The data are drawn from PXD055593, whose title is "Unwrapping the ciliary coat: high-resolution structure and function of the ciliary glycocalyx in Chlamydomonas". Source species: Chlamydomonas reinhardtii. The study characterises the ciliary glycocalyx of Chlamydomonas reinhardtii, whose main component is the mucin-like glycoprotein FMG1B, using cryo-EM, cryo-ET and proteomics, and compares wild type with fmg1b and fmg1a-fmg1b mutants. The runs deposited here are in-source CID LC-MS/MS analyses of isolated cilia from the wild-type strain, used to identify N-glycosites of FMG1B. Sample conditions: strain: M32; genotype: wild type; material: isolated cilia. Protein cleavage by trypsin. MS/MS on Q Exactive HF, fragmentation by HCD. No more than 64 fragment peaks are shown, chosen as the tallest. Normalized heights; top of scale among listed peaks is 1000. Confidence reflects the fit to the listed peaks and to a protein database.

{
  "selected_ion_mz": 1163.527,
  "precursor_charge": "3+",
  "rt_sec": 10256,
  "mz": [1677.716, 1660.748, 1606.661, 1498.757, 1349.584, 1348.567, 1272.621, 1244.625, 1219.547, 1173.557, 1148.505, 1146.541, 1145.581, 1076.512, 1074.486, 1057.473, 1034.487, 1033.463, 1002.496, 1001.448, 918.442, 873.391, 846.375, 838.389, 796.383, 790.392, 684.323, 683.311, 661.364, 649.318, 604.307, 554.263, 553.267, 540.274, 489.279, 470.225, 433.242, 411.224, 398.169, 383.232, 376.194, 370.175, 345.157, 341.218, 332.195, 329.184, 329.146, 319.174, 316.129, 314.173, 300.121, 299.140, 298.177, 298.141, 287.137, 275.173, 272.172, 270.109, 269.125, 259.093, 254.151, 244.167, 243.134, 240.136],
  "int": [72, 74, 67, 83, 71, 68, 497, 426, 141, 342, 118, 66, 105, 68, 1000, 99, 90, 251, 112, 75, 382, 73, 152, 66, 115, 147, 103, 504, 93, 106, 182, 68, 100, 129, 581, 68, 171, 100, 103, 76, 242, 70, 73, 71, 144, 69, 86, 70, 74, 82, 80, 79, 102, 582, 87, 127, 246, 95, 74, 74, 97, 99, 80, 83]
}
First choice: RGGPAEDYLDVVPEALEAEEEADDGAWDLGSGR 99%
Share of listed intensity explained: 62% | Cleavages seen: 17 of 32 | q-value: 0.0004 | Protein's organism: Chlamydomonas reinhardtii
Peaks accounted for: 319.174 (y3+), 376.194 (y4+), 489.279 (y5+), 604.307 (y6+), 790.392 (y7+), 918.442 (y9+), 1033.463 (y10+), 1148.505 (y11+), 1219.547 (y12+), 1348.567 (y13+), 1606.661 (y15+), 1677.716 (y16+), 683.311 (b7+), 846.375 (b8+), 1074.486 (b10+), 1173.557 (b11+), 1272.621 (b12+), 1057.473 (b10-NH3+), 1244.625 (a12+), 243.134 (int. LE), 259.093 (int. EE), 298.141 (int. PAE), 314.173 (int. DVV), 411.224 (int. DVVP)